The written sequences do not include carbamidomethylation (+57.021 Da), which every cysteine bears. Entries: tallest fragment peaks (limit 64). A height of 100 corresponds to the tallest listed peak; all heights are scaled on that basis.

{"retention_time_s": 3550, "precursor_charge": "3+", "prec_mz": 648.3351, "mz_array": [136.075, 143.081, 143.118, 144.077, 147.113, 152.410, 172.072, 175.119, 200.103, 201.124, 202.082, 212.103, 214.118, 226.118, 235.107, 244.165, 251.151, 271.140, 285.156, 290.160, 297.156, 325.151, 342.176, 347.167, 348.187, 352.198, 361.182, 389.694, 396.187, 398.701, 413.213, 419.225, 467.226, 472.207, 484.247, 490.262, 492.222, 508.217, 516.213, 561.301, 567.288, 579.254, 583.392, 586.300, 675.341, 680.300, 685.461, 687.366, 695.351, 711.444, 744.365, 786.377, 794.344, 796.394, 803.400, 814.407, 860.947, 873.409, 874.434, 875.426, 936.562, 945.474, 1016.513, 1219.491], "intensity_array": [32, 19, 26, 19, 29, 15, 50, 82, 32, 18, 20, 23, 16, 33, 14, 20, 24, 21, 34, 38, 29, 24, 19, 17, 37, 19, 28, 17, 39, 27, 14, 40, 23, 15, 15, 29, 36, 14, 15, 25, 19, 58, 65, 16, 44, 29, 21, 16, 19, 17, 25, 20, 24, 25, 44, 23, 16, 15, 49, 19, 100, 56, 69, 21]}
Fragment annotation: 147.11 y(1) | 200.10 b(2) | 214.12 internal AAA | 271.14 b(3) | 325.15 b(4)-NH3 | 342.18 b(4) | 348.19 y(3) | 396.19 b(5)-NH3 | 413.21 b(5) | 419.23 y(4) | 467.23 b(6)-NH3 | 484.25 b(6) | 490.26 y(5) | 561.30 y(6) | 567.29 b(7)-H2O | 675.34 y(7) | 695.35 b(8)-H2O | 786.38 y(8)-NH3 | 796.39 b(9)-H2O | 803.40 y(8) | 814.41 b(9) | 874.43 y(9) | 945.47 y(10) | 1016.51 y(11)
Potential peptides:
1) QAAAAATQTIAAAQNAAASNK, probability 0.99
Calculated mass: 1941.9868 Da; Precursor mass error: -1.7 ppm; Explained intensity: 39%; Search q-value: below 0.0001; Order not shown by the fragments: Q1-A2, T7-T9, S19-N20
Probable second peptide in the scan: NGIGIHMYTCNTSMADR (3+), giving 172.07 b(2) | 175.12 y(1) | 285.16 b(3) | 361.18 y(3) | 492.22 y(4) | 579.25 y(5) | 680.30 y(6) | 794.34 y(7)

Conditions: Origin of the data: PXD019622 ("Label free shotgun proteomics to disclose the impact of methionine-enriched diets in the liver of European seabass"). Organism: Dicentrarchus labrax. Recorded for this sample: material: liver; time: 85 days of feeding. The proteins underwent trypsin digestion. Recorded on Q Exactive.